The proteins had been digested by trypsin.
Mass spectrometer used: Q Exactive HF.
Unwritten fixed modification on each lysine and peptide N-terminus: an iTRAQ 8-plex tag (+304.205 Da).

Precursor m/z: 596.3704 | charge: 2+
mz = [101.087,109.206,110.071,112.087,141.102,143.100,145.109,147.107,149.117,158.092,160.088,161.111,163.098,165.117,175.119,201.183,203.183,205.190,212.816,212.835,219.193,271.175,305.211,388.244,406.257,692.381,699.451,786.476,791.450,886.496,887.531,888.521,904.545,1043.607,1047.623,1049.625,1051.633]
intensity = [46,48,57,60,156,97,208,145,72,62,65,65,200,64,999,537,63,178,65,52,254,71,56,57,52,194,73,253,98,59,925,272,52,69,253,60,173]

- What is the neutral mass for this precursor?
  The neutral mass is 1190.726 Da, from (m/z − 1.00728) × 2.

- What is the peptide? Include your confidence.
  TSAQVLIR
Confidence: firm, 99%

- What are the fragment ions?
  y1+ = 175.12, y7+ = 786.48, b4+ = 692.38, b5+ = 791.45, y6+ = 699.45, y2-NH3+ = 271.18, y1-NH3+ = 158.09, immonium R-NH3 = 112.09, cleaved tag = 305.21, b1+ = 406.26

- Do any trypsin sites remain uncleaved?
  It has none.

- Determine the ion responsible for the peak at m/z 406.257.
  It is b1+ at m/z 406.257: the first residue (T), charge 1+.